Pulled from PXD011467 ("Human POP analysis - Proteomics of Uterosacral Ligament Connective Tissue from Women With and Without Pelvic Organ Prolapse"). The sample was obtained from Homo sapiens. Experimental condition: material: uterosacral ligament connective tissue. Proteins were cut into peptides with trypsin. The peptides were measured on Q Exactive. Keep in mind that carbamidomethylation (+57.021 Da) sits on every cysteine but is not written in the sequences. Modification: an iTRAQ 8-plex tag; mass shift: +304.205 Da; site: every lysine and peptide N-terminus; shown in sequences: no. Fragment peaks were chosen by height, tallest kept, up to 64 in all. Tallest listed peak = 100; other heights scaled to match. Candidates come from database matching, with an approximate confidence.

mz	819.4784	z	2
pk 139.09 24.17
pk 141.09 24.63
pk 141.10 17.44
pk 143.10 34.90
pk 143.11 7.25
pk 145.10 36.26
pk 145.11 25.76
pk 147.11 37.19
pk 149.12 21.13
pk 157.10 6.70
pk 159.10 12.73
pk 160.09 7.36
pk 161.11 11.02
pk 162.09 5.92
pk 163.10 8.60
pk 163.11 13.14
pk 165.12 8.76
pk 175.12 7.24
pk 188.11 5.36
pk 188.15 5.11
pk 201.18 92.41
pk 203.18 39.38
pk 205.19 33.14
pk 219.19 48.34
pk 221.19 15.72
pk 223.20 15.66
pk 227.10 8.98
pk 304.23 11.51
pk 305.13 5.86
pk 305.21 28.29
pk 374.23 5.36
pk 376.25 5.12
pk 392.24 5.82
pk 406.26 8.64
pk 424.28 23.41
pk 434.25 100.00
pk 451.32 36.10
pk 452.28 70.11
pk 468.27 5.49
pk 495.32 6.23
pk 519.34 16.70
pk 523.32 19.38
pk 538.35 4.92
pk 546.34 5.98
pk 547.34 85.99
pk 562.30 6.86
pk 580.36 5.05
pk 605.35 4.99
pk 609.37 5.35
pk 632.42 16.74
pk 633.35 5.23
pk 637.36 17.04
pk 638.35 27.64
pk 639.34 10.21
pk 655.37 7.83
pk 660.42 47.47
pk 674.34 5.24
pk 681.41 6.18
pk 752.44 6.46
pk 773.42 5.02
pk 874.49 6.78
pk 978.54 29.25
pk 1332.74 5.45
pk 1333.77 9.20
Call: ELIPEATEK (almost certain, 99%)
Modifications: only the fixed ones; Molecular formula: C59[13C]14H124N16[15N]2O23; Calculated monoisotopic mass: 1636.9497 Da; Precursor mass error: -4.6 ppm; Matched intensity: 31%; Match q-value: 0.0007; Observed mass: 1636.942 Da; Residues the ladder does not order: P4-E5
Fragment matches:
- y1 +K, 451.32
- y2 +E, 580.36
- y3 +T, 681.41
- y4 +A, 752.44
- y6 +PE, 978.54
- b1 +E, 434.25
- b2 +L, 547.34
- b3 +I, 660.42
- a1, 406.26
- a2, 519.34
- a3, 632.42
- cleaved tag, 305.21